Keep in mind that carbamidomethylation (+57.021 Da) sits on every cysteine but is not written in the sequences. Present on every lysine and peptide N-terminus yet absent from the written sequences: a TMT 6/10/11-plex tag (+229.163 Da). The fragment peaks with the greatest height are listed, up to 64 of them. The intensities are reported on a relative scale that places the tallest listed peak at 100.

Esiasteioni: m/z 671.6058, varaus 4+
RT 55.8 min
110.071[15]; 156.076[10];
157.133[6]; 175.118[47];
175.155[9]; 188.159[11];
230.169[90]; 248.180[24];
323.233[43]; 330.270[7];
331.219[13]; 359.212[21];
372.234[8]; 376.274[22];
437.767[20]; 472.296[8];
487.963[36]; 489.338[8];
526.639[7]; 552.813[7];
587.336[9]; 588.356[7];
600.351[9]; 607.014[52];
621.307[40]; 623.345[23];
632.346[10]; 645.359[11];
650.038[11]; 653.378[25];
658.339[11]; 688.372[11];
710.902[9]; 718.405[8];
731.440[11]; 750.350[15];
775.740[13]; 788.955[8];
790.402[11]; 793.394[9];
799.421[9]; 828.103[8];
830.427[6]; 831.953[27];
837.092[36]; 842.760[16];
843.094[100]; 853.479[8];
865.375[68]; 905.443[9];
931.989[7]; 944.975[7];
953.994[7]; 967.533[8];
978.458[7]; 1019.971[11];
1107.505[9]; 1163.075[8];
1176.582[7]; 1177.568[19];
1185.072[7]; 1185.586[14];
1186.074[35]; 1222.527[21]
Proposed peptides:
#1 EFDEDLEDKTENDKIR (99%)
Calculated monoisotopic mass: 2682.3957 Da
Precursor error: -0.6 ppm
Explained intensity: 56%
Cleavages seen: 11 of 15
Measured neutral mass: 2682.394 Da
Order not fixed by the main ion series: F2-D3, T10-E11, N12-D13, K14-I15
Fragment assignments:
175.118,y1
323.233,y3^2
437.767,y5^2
552.813,y7^2
731.440,y8^2
487.963,y8^3
788.955,y9^2
853.479,y10^2
607.014,y11^3
967.533,y12^2
645.359,y12^3
688.372,y13^3
775.740,y15^3
359.212,b1
621.307,b3
750.350,b4
865.375,b5
978.458,b6
1107.505,b7
1222.527,b8
790.402,b9^2
905.443,b11^2
1019.971,b13^2
837.092,b15^3
372.234,y4-NH3^2
331.219,a1
587.336,internal NDK
588.356,internal KTE
230.169,whole tag

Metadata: Species listed for the study: Homo sapiens and Mus musculus. Recorded for this sample: method: TMT isobaric labelling, high pH reversed-phase fractionation, nanoLC-MS/MS DDA; fraction: fraction 7. The sample was digested using trypsin. Fragmentation | HCD.